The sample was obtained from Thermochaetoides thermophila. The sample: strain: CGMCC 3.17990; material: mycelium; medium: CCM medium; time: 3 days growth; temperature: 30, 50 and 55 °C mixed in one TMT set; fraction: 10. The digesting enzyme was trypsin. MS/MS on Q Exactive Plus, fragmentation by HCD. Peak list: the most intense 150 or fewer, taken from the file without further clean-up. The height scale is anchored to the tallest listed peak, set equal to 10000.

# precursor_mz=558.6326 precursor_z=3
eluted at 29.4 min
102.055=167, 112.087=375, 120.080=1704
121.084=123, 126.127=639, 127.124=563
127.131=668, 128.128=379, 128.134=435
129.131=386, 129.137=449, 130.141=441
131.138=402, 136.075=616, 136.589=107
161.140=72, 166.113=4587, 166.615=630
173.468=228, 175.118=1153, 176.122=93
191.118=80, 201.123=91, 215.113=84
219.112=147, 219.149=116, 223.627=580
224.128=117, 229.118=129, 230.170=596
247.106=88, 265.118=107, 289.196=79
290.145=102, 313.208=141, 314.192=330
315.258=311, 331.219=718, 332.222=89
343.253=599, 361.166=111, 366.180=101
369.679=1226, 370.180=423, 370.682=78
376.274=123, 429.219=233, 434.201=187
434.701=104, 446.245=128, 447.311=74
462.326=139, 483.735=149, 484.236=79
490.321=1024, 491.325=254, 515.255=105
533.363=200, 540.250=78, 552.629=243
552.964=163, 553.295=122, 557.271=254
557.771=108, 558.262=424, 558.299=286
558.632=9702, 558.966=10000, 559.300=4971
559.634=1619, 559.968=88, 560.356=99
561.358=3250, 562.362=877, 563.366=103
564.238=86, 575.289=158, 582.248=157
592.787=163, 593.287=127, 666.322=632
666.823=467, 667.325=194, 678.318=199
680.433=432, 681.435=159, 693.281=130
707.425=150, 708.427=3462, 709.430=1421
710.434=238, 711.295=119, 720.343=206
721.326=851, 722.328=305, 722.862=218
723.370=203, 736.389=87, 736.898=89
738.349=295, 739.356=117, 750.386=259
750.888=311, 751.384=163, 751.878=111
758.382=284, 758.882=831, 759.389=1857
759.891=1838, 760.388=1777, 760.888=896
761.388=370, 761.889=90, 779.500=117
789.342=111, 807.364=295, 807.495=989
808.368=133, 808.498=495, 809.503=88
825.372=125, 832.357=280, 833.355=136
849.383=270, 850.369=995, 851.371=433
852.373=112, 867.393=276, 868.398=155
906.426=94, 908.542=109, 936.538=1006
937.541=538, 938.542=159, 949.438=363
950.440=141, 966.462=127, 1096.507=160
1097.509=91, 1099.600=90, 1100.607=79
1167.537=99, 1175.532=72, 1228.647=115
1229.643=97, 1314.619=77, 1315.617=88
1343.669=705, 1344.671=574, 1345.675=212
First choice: [+229.1629]-LFAFVEYEDRR
ID confidence: high, 99%
Modifications: a TMT 6/10/11-plex tag on the N-terminus
Molecular formula: C75[13C]4H117N18[15N]O21
Calculated mass: 1672.8776 Da
Share of listed intensity explained: 85%
Bond coverage: 10 of 10
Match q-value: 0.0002
From protein: Pre-mRNA splicing factor (Srp1)-like protein (CTHT_0045250, G0S9B7)
Position in protein: 47-57
Protein's organism: Chaetomium thermophilum
Measured neutral mass: 1672.876 Da
Ions assigned: 175.118 -> y(1); 331.219 -> y(2); 166.113 -> y(2) 2+; 446.245 -> y(3); 223.627 -> y(3) 2+; 575.289 -> y(4); 738.349 -> y(5); 369.679 -> y(5) 2+; 867.393 -> y(6); 434.201 -> y(6) 2+; 966.462 -> y(7); 483.735 -> y(7) 2+; 592.787 -> y(9) 2+; 666.322 -> y(10) 2+; 343.253 -> b(1); 490.321 -> b(2); 561.358 -> b(3); 708.427 -> b(4); 807.495 -> b(5); 936.538 -> b(6); 1099.600 -> b(7); 1228.647 -> b(8); 1343.669 -> b(9); 750.386 -> b(10) 2+; 313.208 -> y(2)-H2O; 314.192 -> y(2)-NH3; 429.219 -> y(3)-NH3; 215.113 -> y(3)-NH3 2+; 720.343 -> y(5)-H2O; 721.326 -> y(5)-NH3; 361.166 -> y(5)-NH3 2+; 849.383 -> y(6)-H2O; 850.369 -> y(6)-NH3; 949.438 -> y(7)-NH3; 1096.507 -> y(8)-NH3; 1167.537 -> y(9)-NH3; 1314.619 -> y(10)-NH3; 315.258 -> a(1); 462.326 -> a(2); 533.363 -> a(3); 680.433 -> a(4); 779.500 -> a(5); 908.542 -> a(6); 552.629 -> precursor-H2O 3+; 558.632 -> precursor 3+; 191.118 -> internal-FA-CO; 201.123 -> internal-VE-CO; 219.112 -> internal-FA; 229.118 -> internal-VE; 366.180 -> internal-FAF; 564.238 -> internal-YEDR; 102.055 -> Imm-E; 112.087 -> Imm-R-NH3; 120.080 -> Imm-F; 136.075 -> Imm-Y; 230.170 -> tag ion; 126.127 -> reporter; 127.124 -> reporter; 127.131 -> reporter; 128.128 -> reporter; 128.134 -> reporter; 129.131 -> reporter; 129.137 -> reporter; 130.141 -> reporter; 131.138 -> reporter; 121.084 -> Imm-F isotope; 166.615 -> y(2) 2+ isotope; 176.122 -> y(1) isotope; 224.128 -> y(3) 2+ isotope; 332.222 -> y(2) isotope; 370.180 -> y(5) 2+ isotope; 370.682 -> y(5) 2+ 2nd isotope; 434.701 -> y(6) 2+ isotope; 484.236 -> y(7) 2+ isotope; 491.325 -> b(2) isotope; 552.964 -> precursor-H2O 3+ isotope; 553.295 -> precursor-H2O 3+ 2nd isotope; 558.966 -> precursor 3+ isotope; 559.300 -> precursor 3+ 2nd isotope; 559.634 -> precursor 3+ 3rd isotope; 562.362 -> b(3) isotope; 563.366 -> b(3) 2nd isotope; 593.287 -> y(9) 2+ isotope; 666.823 -> y(10) 2+ isotope; 667.325 -> y(10) 2+ 2nd isotope; 681.435 -> a(4) isotope; 709.430 -> b(4) isotope; 710.434 -> b(4) 2nd isotope; 722.328 -> y(5)-NH3 isotope; 739.356 -> y(5) isotope; 750.888 -> b(10) 2+ isotope; 751.384 -> b(10) 2+ 2nd isotope; 808.498 -> b(5) isotope; 809.503 -> b(5) 2nd isotope; 851.371 -> y(6)-NH3 isotope; 852.373 -> y(6)-NH3 2nd isotope; 868.398 -> y(6) isotope; 937.541 -> b(6) isotope; 938.542 -> b(6) 2nd isotope; 950.440 -> y(7)-NH3 isotope; 1097.509 -> y(8)-NH3 isotope; 1100.607 -> b(7) isotope; 1229.643 -> b(8) isotope; 1315.617 -> y(10)-NH3 isotope; 1344.671 -> b(9) isotope; 1345.675 -> b(9) 2nd isotope